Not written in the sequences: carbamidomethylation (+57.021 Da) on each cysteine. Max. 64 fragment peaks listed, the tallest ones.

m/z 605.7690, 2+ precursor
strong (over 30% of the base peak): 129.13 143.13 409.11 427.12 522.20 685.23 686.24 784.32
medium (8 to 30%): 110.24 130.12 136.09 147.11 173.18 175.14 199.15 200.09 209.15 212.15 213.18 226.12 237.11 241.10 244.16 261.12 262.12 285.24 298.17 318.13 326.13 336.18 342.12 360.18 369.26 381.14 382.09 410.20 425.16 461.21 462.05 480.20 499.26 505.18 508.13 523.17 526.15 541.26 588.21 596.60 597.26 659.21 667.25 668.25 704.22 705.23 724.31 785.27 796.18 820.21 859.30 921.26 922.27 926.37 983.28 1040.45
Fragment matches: 175.14 -> y1 +R; 262.12 -> y2 +S; 425.16 -> y3 +Y; 522.20 -> y4 +P; 685.23 -> y5 +Y; 784.32 -> y6 +V; 461.21 -> y7^2 +H; 541.26 -> y8^2 +C; 427.12 -> b3 +ECH; 526.15 -> b4 +V; 505.18 -> y4-NH3; 667.25 -> y5-H2O; 409.11 -> b3-H2O; 508.13 -> b4-H2O; 921.26 -> y7 or a7; 596.60 -> precursor-H2O^2; 136.09 -> imm Y; 410.20 -> b3-H2O 13C; 523.17 -> y4 13C; 686.24 -> y5 13C; 785.27 -> y6 13C
Potential peptides:
1. ECHVYPYSR (prob. 0.99)
PTMs: only the fixed ones | Formula: C53H75N15O16S | Theoretical neutral mass: 1209.5237 Da | Mass error: -0.2 ppm | Backbone bonds with an ion: 8 of 8

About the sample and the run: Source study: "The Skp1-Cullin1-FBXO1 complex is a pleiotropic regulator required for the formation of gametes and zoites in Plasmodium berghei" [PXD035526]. The sample derives from Plasmodium berghei anka. Sample details: strain: ANKA; extract: anti-HA co-immunoprecipitation. Fragment m/z values are accurate only to about 0.5.